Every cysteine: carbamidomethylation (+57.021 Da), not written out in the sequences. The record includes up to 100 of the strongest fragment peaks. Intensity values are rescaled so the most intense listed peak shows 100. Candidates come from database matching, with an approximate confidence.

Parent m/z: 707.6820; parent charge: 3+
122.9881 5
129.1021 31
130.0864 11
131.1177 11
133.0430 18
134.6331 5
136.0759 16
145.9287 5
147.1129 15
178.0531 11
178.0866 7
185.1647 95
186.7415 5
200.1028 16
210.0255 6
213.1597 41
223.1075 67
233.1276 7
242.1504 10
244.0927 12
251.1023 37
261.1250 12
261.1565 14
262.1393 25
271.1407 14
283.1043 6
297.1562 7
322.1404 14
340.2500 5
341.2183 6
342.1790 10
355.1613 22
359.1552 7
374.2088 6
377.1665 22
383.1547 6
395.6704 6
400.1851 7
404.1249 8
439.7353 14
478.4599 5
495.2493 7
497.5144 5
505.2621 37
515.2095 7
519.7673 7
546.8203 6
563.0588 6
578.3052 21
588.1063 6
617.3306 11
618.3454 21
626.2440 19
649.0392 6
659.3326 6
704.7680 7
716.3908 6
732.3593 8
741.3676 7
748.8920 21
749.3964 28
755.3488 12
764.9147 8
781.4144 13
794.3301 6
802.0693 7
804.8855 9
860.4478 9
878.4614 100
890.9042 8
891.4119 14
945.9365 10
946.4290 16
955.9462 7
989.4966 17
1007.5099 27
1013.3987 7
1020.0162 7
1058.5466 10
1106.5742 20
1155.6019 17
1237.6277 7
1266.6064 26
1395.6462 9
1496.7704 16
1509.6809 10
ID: VLQGDVNECVEPYIKDDK, probability 90%
PTMs: only the fixed ones | Elemental formula: C91H145N23O33S | Calculated monoisotopic mass: 2120.0096 Da | Mass error: +6.9 ppm | Explained intensity: 58% | Bond coverage: 15 of 17 | Source protein: Dedicator of cytokinesis protein 7 isoform X1 (LOC113501546, A0A7E5WCS8) | Species: Trichoplusia ni
Peaks accounted for:
129.1021 → y1-H2O
130.0864 → y1-NH3
133.0430 → imm. C(cam)
136.0759 → imm. Y
147.1129 → y1
185.1647 → a2
213.1597 → b2
233.1276 → internal-PY-CO
242.1504 → internal-LQ
244.0927 → internal-NE
261.1250 → internal-PY
262.1393 → y2
341.2183 → b3
359.1552 → y3-H2O
374.2088 → internal-PYI
377.1665 → y3
400.1851 → internal-QGDV
404.1249 → internal-NEC
439.7353 → y7 2+
505.2621 → y4
617.3306 → internal-PYIKD
618.3454 → y5
732.3593 → internal-PYIKDD
755.3488 → y12 2+
781.4144 → y6
804.8855 → y13 2+
860.4478 → y7-H2O
878.4614 → y7
890.9042 → y15 2+
891.4119 → y15 2+ 13C
945.9365 → y16-H2O 2+
946.4290 → y16-NH3 2+
989.4966 → y8-H2O
1007.5099 → y8
1106.5742 → y9
1266.6064 → y10
1395.6462 → y11
1509.6809 → y12

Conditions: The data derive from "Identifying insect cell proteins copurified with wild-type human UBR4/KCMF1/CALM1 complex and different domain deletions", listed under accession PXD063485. Material from Trichoplusia ni was analysed. Digest: trypsin. How were the spectra acquired? On Orbitrap Exploris 480, using HCD.